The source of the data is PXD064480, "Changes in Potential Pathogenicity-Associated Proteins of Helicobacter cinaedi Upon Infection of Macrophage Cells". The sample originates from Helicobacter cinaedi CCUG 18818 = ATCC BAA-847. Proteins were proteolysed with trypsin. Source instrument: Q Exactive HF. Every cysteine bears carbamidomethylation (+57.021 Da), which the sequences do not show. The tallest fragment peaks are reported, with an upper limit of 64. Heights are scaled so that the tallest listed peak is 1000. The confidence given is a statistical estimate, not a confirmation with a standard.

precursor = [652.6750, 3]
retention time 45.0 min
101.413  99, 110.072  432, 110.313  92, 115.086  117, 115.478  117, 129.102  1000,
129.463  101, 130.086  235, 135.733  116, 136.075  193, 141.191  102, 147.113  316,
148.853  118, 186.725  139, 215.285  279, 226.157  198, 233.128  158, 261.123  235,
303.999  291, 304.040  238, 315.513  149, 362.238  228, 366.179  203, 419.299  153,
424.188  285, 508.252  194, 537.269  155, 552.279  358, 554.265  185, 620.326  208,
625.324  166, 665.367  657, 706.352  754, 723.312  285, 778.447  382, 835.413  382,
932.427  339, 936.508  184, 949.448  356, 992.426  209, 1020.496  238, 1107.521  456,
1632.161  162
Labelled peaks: 147.113 is y1+ +K | 362.238 is y3+ +SK | 620.326 is y5+ +EE | 835.413 is y7+ +SQ | 949.448 is y8+ +N | 1020.496 is y9+ +A | 1107.521 is y10+ +S | 554.265 is y10++ | 226.157 is b2+ +KP | 552.279 is b4+ +YY | 665.367 is b5+ +I | 778.447 is b6+ +I | 936.508 is b8+ +AS | 129.102 is y1-H2O+ | 130.086 is y1-NH3+ | 366.179 is y6-NH3++ | 932.427 is y8-NH3+ | 233.128 is internal-PY-CO | 261.123 is internal-PY | 424.188 is internal-PYY | 537.269 is internal-PYYI | 136.075 is imm(Y)
Plausible peptides:
  KPYYIIASANSQEESKK (near certain)
Mods: none
Calculated mass: 1955.0000 Da
Bond coverage: 11 of 16
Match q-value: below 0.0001
Protein: Potassium channel protein (HCBAA847_2112, A0AAI8QI08)
Residues: 230-246
Precursor neutral mass: 1955.003 Da
Order not fixed by the main ion series: K1-P2, S11-Q12, S15-K16